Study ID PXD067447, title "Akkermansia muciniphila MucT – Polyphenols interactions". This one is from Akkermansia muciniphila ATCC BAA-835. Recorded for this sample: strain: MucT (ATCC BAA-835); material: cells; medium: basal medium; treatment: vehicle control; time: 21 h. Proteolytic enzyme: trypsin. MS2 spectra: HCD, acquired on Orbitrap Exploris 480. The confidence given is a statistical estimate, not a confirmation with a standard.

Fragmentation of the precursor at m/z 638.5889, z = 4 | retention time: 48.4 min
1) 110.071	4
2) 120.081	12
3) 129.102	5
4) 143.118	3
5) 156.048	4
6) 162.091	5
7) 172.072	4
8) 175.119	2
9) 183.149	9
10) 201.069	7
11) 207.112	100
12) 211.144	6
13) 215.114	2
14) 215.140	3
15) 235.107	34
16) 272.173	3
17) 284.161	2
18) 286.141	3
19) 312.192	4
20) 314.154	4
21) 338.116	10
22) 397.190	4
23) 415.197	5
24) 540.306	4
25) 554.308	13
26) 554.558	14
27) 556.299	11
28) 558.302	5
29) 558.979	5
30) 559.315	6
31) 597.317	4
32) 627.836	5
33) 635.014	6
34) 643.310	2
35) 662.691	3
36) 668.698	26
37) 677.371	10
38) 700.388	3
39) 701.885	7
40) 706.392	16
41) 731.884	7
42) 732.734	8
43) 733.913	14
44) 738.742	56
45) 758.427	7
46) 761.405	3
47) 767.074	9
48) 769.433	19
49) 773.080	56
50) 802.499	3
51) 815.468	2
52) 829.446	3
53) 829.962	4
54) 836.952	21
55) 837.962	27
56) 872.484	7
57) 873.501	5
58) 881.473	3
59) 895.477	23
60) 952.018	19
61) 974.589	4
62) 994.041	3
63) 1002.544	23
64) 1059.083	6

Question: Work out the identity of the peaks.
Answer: imm H at 110.071, imm F at 120.081, y(1)+ at 175.119, internal PL-CO at 183.149, internal CP at 201.069, a(2)+ at 207.112, internal PL at 211.144, internal LT at 215.140, b(2)+ at 235.107, y(2)+ at 272.173, internal PLT at 312.192, internal CPL at 314.154, b(3)+ at 338.116, internal PLTLD at 540.306, y(19)++++ at 554.308, y(19)++++ M+1 at 554.558, y(4)+ at 556.299, y(14)+++ at 558.979, y(14)+++ M+1 at 559.315, y(15)+++ at 597.317, y(10)++ at 627.836, y(16)+++ at 635.014, y(17)+++ at 668.698, y(11)++ at 677.371, y(18)+++ at 706.392, y(12)++ at 733.913, y(19)+++ at 738.742, y(13)++ at 769.433, y(20)+++ at 773.080, y(14)-NH3++ at 829.446, y(14)++ at 837.962, y(15)++ at 895.477, y(16)++ at 952.018, y(17)++ at 1002.544, y(18)++ at 1059.083

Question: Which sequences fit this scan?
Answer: SFCPLTLDHALVNSIIRDFHPR
Certainty: confident
Other contenders: none found